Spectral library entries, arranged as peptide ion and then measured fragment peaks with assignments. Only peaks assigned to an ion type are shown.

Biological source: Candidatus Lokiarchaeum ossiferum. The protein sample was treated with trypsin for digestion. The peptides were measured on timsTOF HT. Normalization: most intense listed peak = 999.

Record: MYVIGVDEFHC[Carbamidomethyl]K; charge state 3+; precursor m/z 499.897
	267.115(515) = a2+
	307.144(67) = y2+
	418.171(116) = y6++
	444.201(93) = y3+
	496.213(321) = y8++
	507.256(63) = b4+
	552.759(159) = y9++
	591.265(159) = y4+
	593.280(68) = y10-H2O++
	602.295(92) = y10++
	674.820(67) = y11-H2O++
	675.319(72) = y11-NH3++
	720.312(266) = y5+
	835.343(368) = y6+
	934.411(155) = y7+
	991.430(999) = y8+
	1104.512(100) = y9+
ID confidence: confident, 99%

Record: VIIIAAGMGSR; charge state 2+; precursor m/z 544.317
	213.158(74) = b2+
	298.212(40) = int(IIA)
	319.172(20) = y3+
	326.242(179) = b3+
	369.250(29) = int(IIAA)
	450.212(21) = y4+
	490.207(31) = y5-NH3+
	507.232(284) = y5+
	578.272(383) = y6+
	632.291(21) = y7-NH3+
	649.309(999) = y7+
	745.376(18) = y8-NH3+
	762.395(791) = y8+
	875.475(559) = y9+
	988.555(55) = y10+
ID confidence: confident, 99%

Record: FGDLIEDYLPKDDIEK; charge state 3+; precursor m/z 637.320
	320.121(555) = b3+
	399.222(157) = int(GDLI)
	682.834(449) = y11++
	739.370(293) = y12++
	844.422(171) = y14-H2O++
	844.445(999) = y7+
	853.429(371) = y14++
	881.942(550) = y15++
	1120.579(170) = y9+
	1235.602(174) = y10+
ID confidence: confident, 99%